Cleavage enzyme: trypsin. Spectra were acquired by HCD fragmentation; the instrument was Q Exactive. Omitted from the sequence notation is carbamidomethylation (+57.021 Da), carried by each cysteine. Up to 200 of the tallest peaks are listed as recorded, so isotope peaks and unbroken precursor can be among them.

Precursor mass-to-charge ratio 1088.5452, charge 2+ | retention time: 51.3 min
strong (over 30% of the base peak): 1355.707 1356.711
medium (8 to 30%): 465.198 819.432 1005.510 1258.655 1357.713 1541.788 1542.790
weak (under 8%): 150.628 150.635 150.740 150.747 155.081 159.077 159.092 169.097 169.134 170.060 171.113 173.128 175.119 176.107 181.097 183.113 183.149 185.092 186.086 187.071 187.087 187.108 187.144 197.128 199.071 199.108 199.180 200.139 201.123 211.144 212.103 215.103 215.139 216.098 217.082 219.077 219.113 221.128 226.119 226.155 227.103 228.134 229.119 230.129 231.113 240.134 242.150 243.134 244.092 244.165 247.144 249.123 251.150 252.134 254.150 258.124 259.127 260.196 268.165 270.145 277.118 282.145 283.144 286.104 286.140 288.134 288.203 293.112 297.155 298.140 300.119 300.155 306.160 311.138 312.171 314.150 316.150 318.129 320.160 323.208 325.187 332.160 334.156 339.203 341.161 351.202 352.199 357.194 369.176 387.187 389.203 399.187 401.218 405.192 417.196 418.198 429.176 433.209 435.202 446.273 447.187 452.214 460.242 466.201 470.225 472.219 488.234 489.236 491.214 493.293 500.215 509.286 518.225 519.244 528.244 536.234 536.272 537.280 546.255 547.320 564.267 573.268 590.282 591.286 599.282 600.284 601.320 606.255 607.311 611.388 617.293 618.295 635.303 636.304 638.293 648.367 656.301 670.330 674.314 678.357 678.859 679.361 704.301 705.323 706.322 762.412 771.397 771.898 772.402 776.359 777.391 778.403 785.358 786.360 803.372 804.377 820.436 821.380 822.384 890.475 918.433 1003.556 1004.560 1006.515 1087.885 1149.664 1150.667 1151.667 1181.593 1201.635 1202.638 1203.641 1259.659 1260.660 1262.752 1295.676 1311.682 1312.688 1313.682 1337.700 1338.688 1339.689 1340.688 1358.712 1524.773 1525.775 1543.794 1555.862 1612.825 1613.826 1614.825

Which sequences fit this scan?
FTTDVAWPGPVWGNTTGTIR, 99%

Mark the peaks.
155.081: internal PG
159.077: internal TG
159.092: imm W
169.134: internal PV-CO
171.113: internal VA
175.119: y1+
187.108: internal DV-CO
187.144: internal TI-CO
197.128: internal PV
199.071: internal TD-H2O
215.103: internal DV
215.139: internal TI
216.098: internal NT
217.082: internal TD
221.128: a2+
230.129: internal AW-CO
231.113: b2-H2O+
249.123: b2+
252.134: internal PGP
254.150: internal GPV
258.124: internal AW
259.127: internal AW 13C
286.140: internal DVA
288.203: y2+
298.140: internal TDV-H2O
300.119: internal TTD-H2O
316.150: internal TDV
318.129: internal TTD
332.160: b3-H2O+
341.161: internal WPG
351.202: internal PGPV
357.194: internal VAW
387.187: internal TDVA
417.196: internal TTDV
418.198: internal TTDV 13C
446.273: y4+
447.187: b4-H2O+
465.198: b4+
466.201: b4+ 13C
472.219: internal DVAW
536.272: a5+
537.280: internal PGPVW
546.255: b5-H2O+
547.320: y5+
564.267: b5+
601.320: y11++
607.311: a6+
617.293: b6-H2O+
618.295: b6-H2O+ 13C
635.303: b6+
636.304: b6+ 13C
648.367: y6+
678.357: y13++
678.859: y13++ 13C
679.361: y13++ 13C2
762.412: y7+
771.397: y14++
771.898: y14++ 13C
772.402: y14++ 13C2
803.372: b7-H2O+
804.377: b7-H2O+ 13C
819.432: y8+
820.436: y8+ 13C
821.380: b7+
822.384: b7+ 13C
918.433: b8+
1005.510: y9+
1006.515: y9+ 13C
1201.635: y11+
1202.638: y11+ 13C
1203.641: y11+ 13C2
1258.655: y12+
1259.659: y12+ 13C
1260.660: y12+ 13C2
1337.700: y13-H2O+
1338.688: y13-NH3+
1339.689: y13-NH3+ 13C
1340.688: y13-NH3+ 13C2
1355.707: y13+
1356.711: y13+ 13C
1357.713: y13+ 13C2
1358.712: y13+ 13C3
1524.773: y14-NH3+
1525.775: y14-NH3+ 13C
1541.788: y14+
1542.790: y14+ 13C
1543.794: y14+ 13C2
1612.825: y15+
1613.826: y15+ 13C
1614.825: y15+ 13C2

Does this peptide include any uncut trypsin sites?
No.

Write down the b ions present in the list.
b2, b4, b5, b6, b7 and b8.

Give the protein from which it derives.
HIT domain-containing protein (VSAL_I2174, B6EII9), residues 98 to 117.

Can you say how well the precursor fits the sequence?
Calculated m/z: 1088.5447; error: +0.4 ppm.